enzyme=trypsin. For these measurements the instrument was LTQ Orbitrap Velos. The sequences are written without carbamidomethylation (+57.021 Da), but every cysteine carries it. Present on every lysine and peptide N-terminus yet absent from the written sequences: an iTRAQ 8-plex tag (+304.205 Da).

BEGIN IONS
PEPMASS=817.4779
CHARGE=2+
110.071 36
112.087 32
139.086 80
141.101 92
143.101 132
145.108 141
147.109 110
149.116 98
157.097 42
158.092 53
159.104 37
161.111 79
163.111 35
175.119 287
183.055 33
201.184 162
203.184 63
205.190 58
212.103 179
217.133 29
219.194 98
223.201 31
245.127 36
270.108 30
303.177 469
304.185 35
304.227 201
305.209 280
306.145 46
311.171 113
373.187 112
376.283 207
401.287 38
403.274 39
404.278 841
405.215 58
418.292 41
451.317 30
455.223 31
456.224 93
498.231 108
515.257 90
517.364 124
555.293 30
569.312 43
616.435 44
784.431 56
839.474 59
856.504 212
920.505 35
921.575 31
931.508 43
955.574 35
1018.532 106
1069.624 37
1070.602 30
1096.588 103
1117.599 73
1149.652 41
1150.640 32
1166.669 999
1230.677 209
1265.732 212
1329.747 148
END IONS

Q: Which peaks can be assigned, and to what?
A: 175.12 y1; 303.18 y3; 515.26 y5; 784.43 y8; 931.51 y9; 1018.53 y10; 1117.60 y11; 1230.68 y12; 404.28 b1; 517.36 b2; 616.44 b3; 921.58 b6; 158.09 y1-NH3; 498.23 y5-NH3; 376.28 a1; 270.11 internal PDG; 306.15 internal SFA; 405.22 internal VSFA; 112.09 R-NH3 immonium

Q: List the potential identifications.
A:
1. VLVSFAVVPDGAR | 99%

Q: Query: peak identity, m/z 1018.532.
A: The signal at m/z 1018.532 corresponds to y10, namely the last 10 residues (SFAVVPDGAR), charge 1+.